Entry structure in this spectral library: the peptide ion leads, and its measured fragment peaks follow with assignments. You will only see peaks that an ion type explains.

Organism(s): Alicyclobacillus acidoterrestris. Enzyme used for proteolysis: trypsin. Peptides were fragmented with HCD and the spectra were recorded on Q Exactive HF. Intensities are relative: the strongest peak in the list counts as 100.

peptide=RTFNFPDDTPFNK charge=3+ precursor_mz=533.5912
120.081 76 F immonium
129.102 13 y1-H2O
147.112 9 y1
244.129 6 y2-NH3
261.155 17 y2
328.113 8 internal-PDD
405.225 14 b3
429.162 7 internal-PDDT
467.221 19 y8²⁺
491.271 13 a4
505.278 36 y4
519.267 100 b4
606.326 18 y5
638.340 48 a5
649.307 7 b5-NH3
666.335 48 b5
721.350 10 y6
836.381 22 y7
933.434 33 y8
Est. probability: 0.99

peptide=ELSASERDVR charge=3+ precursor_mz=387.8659
102.055 1 a1
112.087 2 R-NH3 immonium
131.081 18 internal-SA-CO
141.066 4 internal-SA-H2O
158.092 4 y1-NH3
159.076 7 internal-SA
173.128 1 internal-LS-CO
175.119 21 y1
189.087 2 internal-SE-CO
201.123 2 internal-LS
215.139 20 a2
217.082 3 internal-SE
225.123 6 b2-H2O
256.176 1 y2-H2O
257.161 3 y2-NH3
272.135 3 internal-RD
273.161 6 y4²⁺
274.187 100 y2
312.156 3 b3-H2O
337.682 2 y5²⁺
372.190 1 y3-NH3
372.686 2 y6-NH3²⁺
381.198 18 y6²⁺
401.178 2 internal-ERD
407.710 1 y7-H2O²⁺
416.717 13 y7²⁺
451.228 4 y8-H2O²⁺
460.233 40 y8²⁺
488.209 12 internal-SERD
516.775 3 y9²⁺
528.287 4 y4-NH3
657.331 4 y5-NH3
744.364 17 y6-NH3
815.400 3 y7-NH3
Est. probability: 0.99

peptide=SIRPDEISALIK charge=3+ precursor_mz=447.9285
102.054 7 E immonium
129.102 14 y1-H2O
130.086 13 y1-NH3
147.113 29 y1
173.128 49 a2
201.123 8 b2
242.186 4 y2-H2O
260.197 21 y2
266.179 3 y5²⁺
272.160 34 internal-ISA
340.199 4 b3-NH3
342.130 7 internal-PDE
349.676 4 b6²⁺
357.224 12 b3
369.187 12 internal-RPD
373.280 10 y3
385.244 7 internal-ISAL
444.317 11 y4
498.231 8 internal-RPDE
513.336 4 y5-H2O
531.350 60 y5
569.304 73 b5
571.331 10 y10²⁺
644.434 9 y6
670.351 31 a6
680.335 6 b6-H2O
698.346 100 b6
773.474 4 y7
811.432 6 b7
967.552 3 y9-H2O
969.492 3 b9
Est. probability: 0.99

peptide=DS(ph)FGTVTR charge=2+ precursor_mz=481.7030
112.087 2 R-NH3 immonium
120.081 20 F immonium
158.092 3 y1-NH3
175.119 13 y1
185.055 3 b2-H3PO4
240.134 9 internal-GTV-H2O
258.144 6 internal-GTV
259.140 6 y2-NH3
276.167 8 y2
332.125 7 b3-H3PO4
375.235 15 y3
389.145 2 b4-H3PO4
432.714 7 p-H3PO4²⁺
476.282 18 y4
490.193 2 b5-H3PO4
515.294 11 y5-H2O
533.304 100 y5
680.372 10 y6
749.393 2 y7-H3PO4
Est. probability: 0.99

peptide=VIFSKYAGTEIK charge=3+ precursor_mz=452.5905
120.081 34 F immonium
129.102 100 y1-H2O
130.086 37 y1-NH3
136.075 12 Y immonium
147.113 71 y1
185.165 68 a2
213.159 15 b2
242.186 10 y2-H2O
260.196 47 y2
348.191 6 internal-IFS
359.156 4 internal-AGTE
363.202 6 internal-FSK
455.254 6 y8²⁺
476.284 4 internal-IFSK
498.772 8 y9²⁺
526.265 5 internal-FSKY
547.309 14 y5
563.304 4 y10-H2O²⁺
572.307 15 y10²⁺
618.345 35 y6
763.397 7 y7-H2O
781.409 63 y7
909.505 15 y8
996.533 15 y9
1143.606 4 y10
Est. probability: 0.99